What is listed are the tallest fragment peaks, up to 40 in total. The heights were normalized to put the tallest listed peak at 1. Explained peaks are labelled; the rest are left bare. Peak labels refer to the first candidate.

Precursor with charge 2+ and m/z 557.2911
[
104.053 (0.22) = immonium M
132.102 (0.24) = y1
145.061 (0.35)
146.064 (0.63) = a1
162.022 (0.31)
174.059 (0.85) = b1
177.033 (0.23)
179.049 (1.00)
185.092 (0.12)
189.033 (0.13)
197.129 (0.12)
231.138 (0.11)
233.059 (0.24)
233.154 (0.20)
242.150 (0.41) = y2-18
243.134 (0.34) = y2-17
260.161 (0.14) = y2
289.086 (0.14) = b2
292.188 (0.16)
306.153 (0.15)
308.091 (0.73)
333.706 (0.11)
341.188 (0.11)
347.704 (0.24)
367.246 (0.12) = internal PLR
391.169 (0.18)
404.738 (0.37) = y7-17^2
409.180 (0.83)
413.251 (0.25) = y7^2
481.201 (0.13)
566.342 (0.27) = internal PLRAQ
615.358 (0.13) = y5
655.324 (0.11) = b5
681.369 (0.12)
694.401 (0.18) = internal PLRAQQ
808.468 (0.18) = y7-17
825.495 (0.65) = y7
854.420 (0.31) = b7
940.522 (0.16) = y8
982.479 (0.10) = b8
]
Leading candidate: (+42.01)-MDPLRAQQL, probability 0.99
Modifications: acetylation on the N-terminus; Formula: C47H80N14O15S; Calculated mass: 1112.5648 Da; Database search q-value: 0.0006

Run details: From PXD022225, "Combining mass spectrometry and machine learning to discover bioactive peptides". Sample from Mus musculus. Which protease was used? None; the peptides were measured undigested. Fragmentation type: HCD.